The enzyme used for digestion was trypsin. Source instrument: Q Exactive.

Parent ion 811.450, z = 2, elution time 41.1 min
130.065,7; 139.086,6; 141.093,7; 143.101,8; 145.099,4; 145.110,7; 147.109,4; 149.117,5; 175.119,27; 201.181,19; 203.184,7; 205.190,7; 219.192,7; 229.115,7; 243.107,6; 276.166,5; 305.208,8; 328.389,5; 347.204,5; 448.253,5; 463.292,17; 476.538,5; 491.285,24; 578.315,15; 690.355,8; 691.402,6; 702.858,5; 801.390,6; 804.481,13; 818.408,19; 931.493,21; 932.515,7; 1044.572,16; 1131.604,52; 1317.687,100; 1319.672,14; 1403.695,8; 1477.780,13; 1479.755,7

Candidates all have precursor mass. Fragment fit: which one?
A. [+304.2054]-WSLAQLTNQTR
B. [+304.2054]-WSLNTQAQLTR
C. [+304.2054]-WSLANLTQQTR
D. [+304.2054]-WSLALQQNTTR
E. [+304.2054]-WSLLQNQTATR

Answer: E ([+304.2054]-WSLLQNQTATR). A count of matched b and y ions gives 8 for A, 8 for B, 8 for C, 8 for D and 13 for E.

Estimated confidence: near certain
Peak labels: 1131.604 -> y10 | 175.119 -> y1 | 491.285 -> b1 | 931.493 -> y8 | 818.408 -> y7 | 463.292 -> a1 | 1044.572 -> y9 | 578.315 -> b2 | 804.481 -> b4 | 690.355 -> y6 | 801.390 -> y7-NH3 | 243.107 -> QN internal | 691.402 -> b3 | 276.166 -> y2 | 448.253 -> y4 | 347.204 -> y3